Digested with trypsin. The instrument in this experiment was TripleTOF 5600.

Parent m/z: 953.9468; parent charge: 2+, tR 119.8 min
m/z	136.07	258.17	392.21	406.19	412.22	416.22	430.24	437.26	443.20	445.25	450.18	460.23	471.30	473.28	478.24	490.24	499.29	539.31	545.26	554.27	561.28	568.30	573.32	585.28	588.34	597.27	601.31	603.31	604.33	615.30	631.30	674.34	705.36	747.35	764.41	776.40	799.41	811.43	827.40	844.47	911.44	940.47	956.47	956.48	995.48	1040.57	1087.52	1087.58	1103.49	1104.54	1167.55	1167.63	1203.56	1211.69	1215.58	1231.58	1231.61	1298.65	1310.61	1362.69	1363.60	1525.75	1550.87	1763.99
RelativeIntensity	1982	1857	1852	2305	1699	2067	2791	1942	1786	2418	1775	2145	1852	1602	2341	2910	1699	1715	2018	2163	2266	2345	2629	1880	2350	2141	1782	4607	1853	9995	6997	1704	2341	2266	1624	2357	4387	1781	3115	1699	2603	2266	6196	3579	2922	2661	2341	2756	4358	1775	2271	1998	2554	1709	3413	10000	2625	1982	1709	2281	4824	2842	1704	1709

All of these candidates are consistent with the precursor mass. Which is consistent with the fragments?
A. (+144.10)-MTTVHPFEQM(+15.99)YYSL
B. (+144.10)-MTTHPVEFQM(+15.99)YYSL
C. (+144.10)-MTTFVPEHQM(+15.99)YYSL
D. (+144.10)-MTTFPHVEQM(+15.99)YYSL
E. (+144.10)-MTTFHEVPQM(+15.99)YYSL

Candidate B: (+144.10)-MTTHPVEFQM(+15.99)YYSL. Matches (b and y ions) = 5 for A, 7 for B, 4 for C, 4 for D and 4 for E.

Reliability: almost certain
Labelled peaks: 136.07 Y immonium, 460.23 b3-H2O, 478.24 b3, 545.26 y4, 615.30 b4, 811.43 b6, 940.47 b7, 1087.52 b8, 1215.58 b9